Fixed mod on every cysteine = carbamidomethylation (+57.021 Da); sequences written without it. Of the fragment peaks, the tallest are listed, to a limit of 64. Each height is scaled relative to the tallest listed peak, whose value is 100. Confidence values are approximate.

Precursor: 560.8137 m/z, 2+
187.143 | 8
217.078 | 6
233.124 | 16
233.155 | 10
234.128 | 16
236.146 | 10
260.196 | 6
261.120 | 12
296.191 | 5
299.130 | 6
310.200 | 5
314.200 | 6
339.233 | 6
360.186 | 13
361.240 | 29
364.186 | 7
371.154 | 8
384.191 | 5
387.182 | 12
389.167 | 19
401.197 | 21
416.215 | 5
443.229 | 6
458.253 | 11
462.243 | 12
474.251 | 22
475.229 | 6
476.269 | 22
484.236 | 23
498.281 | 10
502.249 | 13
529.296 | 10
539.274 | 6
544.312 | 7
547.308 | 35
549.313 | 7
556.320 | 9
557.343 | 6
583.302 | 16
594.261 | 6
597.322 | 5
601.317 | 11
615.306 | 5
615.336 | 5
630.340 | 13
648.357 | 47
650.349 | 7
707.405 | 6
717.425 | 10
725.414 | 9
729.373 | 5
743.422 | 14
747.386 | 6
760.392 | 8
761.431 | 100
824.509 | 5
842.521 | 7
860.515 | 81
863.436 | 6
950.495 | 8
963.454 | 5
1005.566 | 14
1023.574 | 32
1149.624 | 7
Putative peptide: PYVLTADTLK
Certainty: very strong, 99%
Other contenders: none
Mods: none
Chemical formula: C52H85N11O16
Calculated monoisotopic mass: 1119.6176 Da
Error: -4.2 ppm
Cleavages seen: 8 of 9
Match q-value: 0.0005
Protein's organism: Mus musculus
Residues whose order the peaks leave open: L9-K10
Peaks accounted for: y2 +LK at 260.196 | y3 +T at 361.240 | y4 +D at 476.269 | y5 +A at 547.308 | y6 +T at 648.357 | y7 +L at 761.431 | y8 +V at 860.515 | y9 +Y at 1023.574 | b2 +PY at 261.120 | b3 +V at 360.186 | b7 at 760.392 | y4-H2O at 458.253 | y5-H2O at 529.296 | y6-H2O at 630.340 | y7-H2O at 743.422 | y9-H2O at 1005.566 | b5-H2O at 556.320 | internal-TADT at 389.167

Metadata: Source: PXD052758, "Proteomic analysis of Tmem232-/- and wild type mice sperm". This sample is of Mus musculus origin. Recorded for this sample: material: sperm from caudal epididymis; time: 8 weeks old; multiplexed genotypes: Tmem232 knockout and wild type. The enzyme used for digestion was trypsin. The experiment used timsTOF Pro as its mass spectrometer. Fragment m/z values are singly charged equivalents where a charge could be assigned, and as recorded otherwise.